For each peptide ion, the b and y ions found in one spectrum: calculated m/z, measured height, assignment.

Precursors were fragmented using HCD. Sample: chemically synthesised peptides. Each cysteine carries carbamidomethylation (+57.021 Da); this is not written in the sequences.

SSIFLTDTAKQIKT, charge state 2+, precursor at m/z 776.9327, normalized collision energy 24
120.07	1	y1
175.07	6	b2
248.16	73	y2
288.16	45	b3
361.24	16	y3
435.22	54	b4
489.30	14	y4
503.28	7	y9++
548.31	24	b5
559.82	17	y10++
596.81	17	b11++
617.40	15	y5
633.36	73	y11++
649.36	9	b6
653.36	5	b12++
688.44	9	y6
689.90	30	y12++
717.40	17	b13++
733.42	7	y13++
764.38	10	b7
789.48	30	y7
865.43	7	b8
904.51	38	y8
936.47	6	b9
1005.56	100	y9
1064.56	8	b10
1118.64	52	y10
1192.62	36	b11
1265.71	37	y11
1305.70	96	b12
1378.79	2	y12

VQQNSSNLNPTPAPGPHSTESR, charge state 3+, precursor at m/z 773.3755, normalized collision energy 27
175.12	10	y1
228.13	68	b2
262.15	11	y2
356.19	29	b3
484.23	65	y9++
568.28	80	y11++
618.80	20	y12++
667.33	77	y13++
724.35	60	y14++
967.46	61	y9
981.97	28	y19++
1038.50	26	y10
1046.00	49	y20++
1135.55	100	y11
1333.65	41	y13

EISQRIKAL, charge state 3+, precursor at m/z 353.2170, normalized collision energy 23
132.10	4	y1
203.14	4	y2
243.13	1	b2
300.71	5	y5++
331.23	1	y3
364.74	10	y6++
408.26	100	y7++
428.26	1	b7++
444.32	1	y4
464.80	3	y8++
600.42	1	y5
728.48	1	y6
815.51	1	y7

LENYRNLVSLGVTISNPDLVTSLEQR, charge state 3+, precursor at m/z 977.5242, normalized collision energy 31
175.12	18	y1
303.18	10	y2
579.31	14	y10++
630.34	12	b11++
632.34	17	y5
733.38	45	y6
832.45	25	y7
903.47	13	b7
945.54	22	y8
1002.54	40	b8
1060.56	17	y9
1089.57	18	b9
1157.62	100	y10
1259.67	16	b11
1271.66	29	y11
1358.69	66	y12
1471.78	12	y13
1572.82	12	y14

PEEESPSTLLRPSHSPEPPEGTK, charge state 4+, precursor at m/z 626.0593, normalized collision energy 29
147.11	15	y1
227.10	71	b2
305.18	10	y3
314.67	16	y6++
356.15	16	b3
427.72	53	y8++
471.23	12	y9++
485.19	10	b4
520.93	13	b14+++
531.28	10	y5
549.94	26	b15+++
572.22	10	b5
620.31	12	b11++
625.30	22	b17+++
628.33	100	y6
644.01	27	y18+++
657.65	5	b18+++
673.02	13	y19+++
709.85	8	y13++
712.36	11	b13++
757.37	11	y7
759.04	14	y21+++
766.40	14	y14++
780.89	23	b14++
824.40	35	b15++
854.43	50	y8
873.46	10	y16++
937.45	4	b17++
941.46	8	y9
965.51	27	y18++
1009.02	14	y19++

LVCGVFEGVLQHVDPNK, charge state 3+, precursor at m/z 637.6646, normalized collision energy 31
147.11	26	y1
213.16	43	b2
261.16	32	y2
358.21	100	y3
373.19	16	b3
473.24	19	y4
475.76	5	y8++
529.28	6	b5
553.80	17	y10++
572.30	10	y5
618.32	15	y11++
691.86	49	y12++
709.36	22	y6
719.88	7	b13++
741.39	13	y13++
769.90	39	y14++
777.39	6	b14++
837.42	8	y7
849.92	43	y15++
950.51	24	y8
1049.57	6	y9
1106.60	24	y10
1235.64	9	y11
1382.71	12	y12

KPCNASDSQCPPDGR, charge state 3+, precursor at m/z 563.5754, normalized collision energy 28
226.15	2	b2
232.14	10	y2
271.14	34	y5++
347.17	2	y3
351.16	6	y6++
387.17	2	b7++
430.68	5	b8++
444.22	12	y4
494.71	10	b9++
500.23	1	b4
541.27	100	y5
571.27	3	b5
574.73	11	b10++
658.30	6	b6
701.30	28	y6
732.29	2	y13++
773.32	11	b7
780.81	2	y14++
829.36	2	y7
860.36	4	b8
988.42	20	b9
1148.45	8	b10

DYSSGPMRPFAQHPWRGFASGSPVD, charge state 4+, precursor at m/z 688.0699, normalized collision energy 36
134.04	100	y1
279.10	78	b2
330.17	64	y3
366.13	27	b3
715.01	33	y19+++
778.36	54	b21+++
807.37	35	b22+++
928.45	47	y17++
1059.49	49	b18++
1072.02	100	y19++

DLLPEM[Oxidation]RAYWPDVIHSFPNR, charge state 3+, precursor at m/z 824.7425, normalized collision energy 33
175.12	16	y1
229.12	100	b2
342.20	9	b3
379.19	54	y6++
386.21	19	y3
435.73	10	y7++
485.27	10	y8++
533.28	22	y4
591.31	26	y10++
620.32	86	y5
646.31	2	b10++
684.35	5	y11++
757.37	91	y6
858.43	2	b14++
870.46	30	y7
879.45	2	y14++
942.47	3	b8
952.96	6	y15++
969.53	22	y8
1066.01	41	y17++
1084.55	13	y9
1105.53	18	b9
1122.55	5	y18++
1181.61	41	y10
1291.61	14	b10
1367.69	3	y11
1503.69	6	b12
1602.76	2	b13

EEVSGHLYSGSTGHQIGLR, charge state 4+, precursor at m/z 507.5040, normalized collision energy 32
175.12	11	y1
259.09	8	b2
288.20	2	y2
345.22	14	y3
362.22	16	y6++
390.73	7	y7++
441.25	10	y8++
458.31	21	y4
484.77	10	y9++
509.27	28	y14+++
513.28	19	y10++
528.27	19	y15+++
556.79	40	y11++
557.29	100	y16+++
586.37	30	y5
590.31	27	y17+++
633.32	3	y18+++
638.33	51	y12++
694.87	25	y13++
723.43	8	y6
763.40	4	y14++
780.45	13	y7
791.91	2	y15++
835.42	2	y16++
881.50	5	y8
968.53	2	y9
1025.55	4	y10
1112.58	6	y11
1275.64	2	y12